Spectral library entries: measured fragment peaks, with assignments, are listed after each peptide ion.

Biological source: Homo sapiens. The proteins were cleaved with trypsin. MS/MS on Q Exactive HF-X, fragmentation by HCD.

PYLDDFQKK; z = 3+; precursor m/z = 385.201
#1 136.076 / 100 imm(Y)
#2 120.081 / 95 imm(F)
#3 233.127 / 57 a2
#4 129.102 / 56 y1-H2O
#5 780.384 / 51 y6
#6 249.160 / 44 internal YL-CO
#7 275.671 / 36 y4^2
#8 261.122 / 32 b2
#9 147.113 / 30 y1
#10 130.086 / 28 y1-NH3
#11 239.150 / 28
#12 403.265 / 23 y3
#13 106.049 / 22
#14 302.423 / 20
#15 657.389 / 18
#16 104.053 / 14
#17 215.185 / 14
#18 277.152 / 13 internal YL
#19 240.135 / 13
#20 489.231 / 13 b4
#21 604.262 / 13 b5
#22 640.371 / 13
#23 225.044 / 12
#24 635.394 / 12
#25 665.362 / 12 y5
#26 159.091 / 11
#27 447.240 / 11 y7^2
#28 620.366 / 11
#29 507.334 / 11
#30 618.372 / 10
#31 159.077 / 10
#32 275.207 / 10 y2
#33 455.301 / 10
#34 368.232 / 10
#35 124.967 / 9
#36 659.597 / 9
#37 104.100 / 9
#38 583.326 / 9
#39 513.243 / 9
#40 637.398 / 9
#41 101.071 / 9 imm(Q)
#42 141.802 / 8
#43 461.250 / 8
#44 272.141 / 8
#45 197.128 / 8
#46 104.562 / 8
Probability: 99%

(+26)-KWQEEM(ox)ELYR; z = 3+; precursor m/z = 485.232
#1 580.308 / 100 y4
#2 338.182 / 95 y2
#3 451.268 / 87 y3
#4 175.119 / 52 y1
#5 102.055 / 48 imm(E)
#6 727.338 / 43 b5
#7 452.221 / 42 b3-NH3
#8 562.297 / 38 y4-H2O
#9 129.102 / 38
#10 458.222 / 33
#11 130.065 / 31
#12 136.076 / 31 imm(Y)
#13 302.412 / 27
#14 213.916 / 23
#15 663.343 / 23 y5-CH4SO
#16 449.286 / 22
#17 155.118 / 22 b1
#18 598.293 / 22 b4
#19 469.257 / 22 b3
#20 332.177 / 22
#21 341.198 / 22 b2
#22 388.171 / 20
#23 213.086 / 20
#24 158.096 / 20
#25 469.324 / 19
#26 464.231 / 19
#27 110.072 / 19
#28 120.080 / 18
#29 590.296 / 18
#30 147.112 / 18
#31 581.286 / 17
#32 411.758 / 16
#33 241.082 / 16
#34 663.863 / 16
#35 364.176 / 15 b5^2
#36 243.262 / 15
#37 528.289 / 15
#38 159.091 / 14 imm(W)
#39 101.071 / 14 imm(Q)
#40 377.679 / 14
#41 101.042 / 13
Probability: 85%

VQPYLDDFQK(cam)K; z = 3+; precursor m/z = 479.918
#1 233.128 / 100 internal PY-CO
#2 117.102 / 64
#3 261.124 / 64 internal PY
#4 950.493 / 60 y7
#5 228.134 / 53 b2
#6 605.807 / 51 y9^2
#7 837.413 / 48 y6
#8 211.108 / 40 b2-NH3
#9 1113.553 / 32 y8
#10 136.076 / 32 imm(Y)
#11 461.810 / 27
#12 332.228 / 23 y2
#13 607.358 / 22 y4
#14 722.384 / 20 y5
#15 374.207 / 19 internal PYL
#16 557.281 / 18 y8^2
#17 194.081 / 17
#18 604.261 / 14 internal PYLDD
#19 147.113 / 13 y1
#20 120.081 / 12 imm(F)
#21 249.160 / 12 internal YL-CO
#22 489.232 / 12 internal PYLD
#23 302.423 / 12
#24 443.801 / 11
#25 129.103 / 10 y1-H2O
#26 186.124 / 9
#27 280.131 / 9
#28 475.756 / 9 y7^2
#29 214.058 / 8
#30 169.098 / 8
#31 497.830 / 8
#32 200.137 / 7 a2
#33 442.280 / 7 y3-H2O
#34 156.348 / 6
#35 1118.883 / 6
#36 277.156 / 6 internal YL
#37 215.581 / 6
#38 450.834 / 6
#39 370.698 / 6
#40 103.296 / 5
#41 102.967 / 5
#42 144.963 / 5
Probability: 90%

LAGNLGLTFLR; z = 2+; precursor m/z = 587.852
#1 706.427 / 100 y6
#2 990.575 / 61 y9
#3 157.134 / 46 a2
#4 302.416 / 45
#5 707.421 / 40
#6 536.321 / 38 y4
#7 185.128 / 38 b2
#8 819.511 / 37 y7
#9 243.108 / 22 internal AGN
#10 227.102 / 21
#11 120.080 / 21 imm(F)
#12 274.117 / 19
#13 929.063 / 18
#14 150.081 / 17
#15 456.276 / 16
#16 415.829 / 15
#17 356.197 / 15 b4
#18 175.119 / 15 y1
#19 119.106 / 14
Probability: 99%

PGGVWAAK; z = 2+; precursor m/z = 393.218
#1 129.102 / 100 y1-H2O
#2 688.377 / 88 y7
#3 147.113 / 75 y1
#4 130.086 / 62 y1-NH3
#5 110.072 / 60
#6 410.676 / 49
#7 159.092 / 44 imm(W)
#8 197.129 / 41
#9 303.177 / 40
#10 136.076 / 38
#11 432.219 / 32
#12 683.289 / 28
#13 101.071 / 21
#14 475.266 / 21 y4
#15 271.638 / 20
#16 218.150 / 20 y2
#17 175.119 / 19
#18 143.118 / 19
#19 276.155 / 18
#20 543.254 / 17
#21 568.286 / 17 b6
#22 283.176 / 17 a4
#23 120.081 / 17
#24 225.124 / 17
#25 230.128 / 17
#26 127.087 / 17 a2
#27 155.081 / 17 b2
#28 258.145 / 16
#29 289.186 / 16 y3
#30 395.182 / 16
#31 334.103 / 16
#32 187.086 / 16
#33 631.354 / 15 y6
#34 132.081 / 15
#35 311.171 / 15 b4
#36 674.241 / 14
#37 414.210 / 14 internal GVWA
#38 241.082 / 14
#39 310.175 / 14
#40 471.235 / 14
#41 324.146 / 14
#42 171.077 / 14
#43 212.103 / 14 b3
#44 495.204 / 13
#45 387.187 / 12
#46 542.265 / 12
#47 286.154 / 11
#48 170.060 / 11
#49 301.128 / 11
#50 219.080 / 10
#51 598.354 / 10
#52 240.133 / 10
#53 656.353 / 10
#54 353.183 / 10
#55 330.106 / 10
#56 230.076 / 10
#57 520.218 / 9
#58 497.248 / 9 b5
#59 130.065 / 9
#60 102.055 / 9
#61 503.716 / 9
#62 223.155 / 9
#63 302.426 / 8
#64 171.113 / 8
Probability: 99%